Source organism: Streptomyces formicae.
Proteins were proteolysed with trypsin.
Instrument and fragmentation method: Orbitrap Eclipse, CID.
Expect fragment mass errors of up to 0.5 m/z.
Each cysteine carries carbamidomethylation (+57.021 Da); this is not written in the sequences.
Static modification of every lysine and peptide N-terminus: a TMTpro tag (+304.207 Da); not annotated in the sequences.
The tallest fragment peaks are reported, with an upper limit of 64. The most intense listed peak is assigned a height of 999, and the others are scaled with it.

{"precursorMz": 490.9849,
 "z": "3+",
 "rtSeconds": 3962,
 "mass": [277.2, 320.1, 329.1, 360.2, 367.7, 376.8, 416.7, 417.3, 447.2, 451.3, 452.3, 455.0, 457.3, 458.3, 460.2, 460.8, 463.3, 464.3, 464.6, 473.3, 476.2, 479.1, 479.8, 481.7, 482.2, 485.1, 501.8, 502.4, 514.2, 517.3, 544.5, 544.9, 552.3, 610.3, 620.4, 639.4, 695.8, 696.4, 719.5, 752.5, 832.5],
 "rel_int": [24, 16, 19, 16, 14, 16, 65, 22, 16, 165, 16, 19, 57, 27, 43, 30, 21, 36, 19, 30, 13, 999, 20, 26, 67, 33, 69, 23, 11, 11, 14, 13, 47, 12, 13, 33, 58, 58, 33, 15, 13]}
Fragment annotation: 451.3 (y1 +K), 552.3 (y2 +T), 639.4 (y3 +S), 719.5 (b4), 416.7 (b5 2+ +L), 501.8 (b7-H2O 2+), 479.1 (a2), 452.3 (y1 M+1)
Possible sequences:
1. TTIVLSTK, very strong, 99%
Mods: only the fixed ones | Mass error: +1.0 ppm | Share of listed intensity explained: 63% | Cleavages seen: 4 of 7 | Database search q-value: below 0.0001 | Measured neutral mass: 1469.933 Da | Order not shown by the fragments: T1-V4